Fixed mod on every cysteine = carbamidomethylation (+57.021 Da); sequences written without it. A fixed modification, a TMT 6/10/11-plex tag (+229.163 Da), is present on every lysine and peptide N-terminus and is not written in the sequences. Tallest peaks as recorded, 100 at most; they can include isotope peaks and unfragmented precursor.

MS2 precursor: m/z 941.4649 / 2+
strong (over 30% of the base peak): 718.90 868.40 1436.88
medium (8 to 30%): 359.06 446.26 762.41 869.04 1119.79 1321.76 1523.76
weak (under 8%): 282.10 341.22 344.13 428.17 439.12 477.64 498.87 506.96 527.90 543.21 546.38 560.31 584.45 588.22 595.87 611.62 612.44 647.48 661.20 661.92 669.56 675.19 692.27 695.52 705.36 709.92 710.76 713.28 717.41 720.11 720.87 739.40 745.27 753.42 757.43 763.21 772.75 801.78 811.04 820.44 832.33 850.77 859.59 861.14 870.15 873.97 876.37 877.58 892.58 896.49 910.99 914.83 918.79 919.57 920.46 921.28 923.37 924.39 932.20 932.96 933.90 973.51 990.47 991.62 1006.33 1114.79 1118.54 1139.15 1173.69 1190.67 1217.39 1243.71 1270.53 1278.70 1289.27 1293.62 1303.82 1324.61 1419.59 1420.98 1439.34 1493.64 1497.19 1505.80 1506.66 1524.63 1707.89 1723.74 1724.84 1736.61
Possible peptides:
#1 RIITYNEAMDSPDQ, confident
Modified residues: only the fixed ones | Chemical formula: C77[13C]4H129N20[15N]O28S | Monoisotopic mass: 1880.9141 Da | Precursor error: +0.6 ppm | Share of listed intensity explained: 70% | Cleavages seen: 10 of 13 | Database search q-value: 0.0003 | Protein match: FMR1-interacting protein NUFIP2 (NUFIP2, Q7Z417) | Position in protein: 682-695 | Precursor neutral mass: 1880.915 Da | Order taken from the database: R1-I3, T4-Y5
Ions assigned: 359.06 y3, 446.26 y4, 560.31 b7^2+, 595.87 b8^2+, 612.44 b3, 695.52 b4-H2O, 718.90 b10^2+, 762.41 b11^2+, 811.04 b12^2+, 859.59 b5-NH3, 868.40 b13^2+, 876.37 b5, 990.47 b6, 991.62 b6 iso1, 1119.79 b7, 1190.67 b8, 1321.76 b9, 1436.88 b10, 1505.80 b11-H2O, 1523.76 b11, 1524.63 b11 iso1

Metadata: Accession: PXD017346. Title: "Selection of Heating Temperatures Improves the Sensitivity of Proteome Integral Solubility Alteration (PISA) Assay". The sample under study is from Homo sapiens. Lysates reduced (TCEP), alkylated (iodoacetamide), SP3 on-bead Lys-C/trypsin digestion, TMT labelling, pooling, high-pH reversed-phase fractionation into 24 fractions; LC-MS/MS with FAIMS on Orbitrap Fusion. Recorded for this sample: material: cell line lysate. Protein digestion was performed with trypsin. Precursors were fragmented using CID; instrument: Orbitrap Fusion. The fragment scans are low resolution (about ±0.5 m/z).